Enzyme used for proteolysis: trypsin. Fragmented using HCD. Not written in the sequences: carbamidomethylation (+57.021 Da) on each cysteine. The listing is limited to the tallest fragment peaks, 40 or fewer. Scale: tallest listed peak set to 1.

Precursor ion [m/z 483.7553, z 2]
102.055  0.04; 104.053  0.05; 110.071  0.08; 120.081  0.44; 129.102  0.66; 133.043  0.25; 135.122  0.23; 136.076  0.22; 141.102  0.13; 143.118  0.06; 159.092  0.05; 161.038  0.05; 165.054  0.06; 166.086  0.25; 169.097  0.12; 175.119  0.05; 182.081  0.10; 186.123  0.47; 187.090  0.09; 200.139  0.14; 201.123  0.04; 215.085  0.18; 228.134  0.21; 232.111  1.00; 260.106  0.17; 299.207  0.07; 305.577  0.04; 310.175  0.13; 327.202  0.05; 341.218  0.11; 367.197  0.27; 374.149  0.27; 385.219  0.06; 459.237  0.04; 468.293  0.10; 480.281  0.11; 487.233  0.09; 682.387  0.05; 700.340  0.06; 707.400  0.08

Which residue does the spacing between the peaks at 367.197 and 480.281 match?
The spacing of 113.084 matches leucine or isoleucine (L/I), whose residue mass is 113.084.

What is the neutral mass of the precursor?
Mass (neutral) 965.496 Da, computed as (m/z − 1.00728) × 2.

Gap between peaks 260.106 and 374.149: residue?
The residue matching the gap of 114.043 is asparagine (N), residue mass 114.043.

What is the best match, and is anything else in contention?
CVNLIGKY
Conf.: very strong

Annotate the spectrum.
{"182.08": "y1", "310.18": "y2", "367.20": "y3", "480.28": "y4", "707.40": "y6", "260.11": "b2", "374.15": "b3", "487.23": "b4", "133.04": "a1", "232.11": "a2", "459.24": "a4", "186.12": "int(GK)", "200.14": "int(NL-CO)", "228.13": "int(NL)", "299.21": "int(IGK)", "327.20": "int(VNL)", "341.22": "int(NLI)", "136.08": "immonium Y"}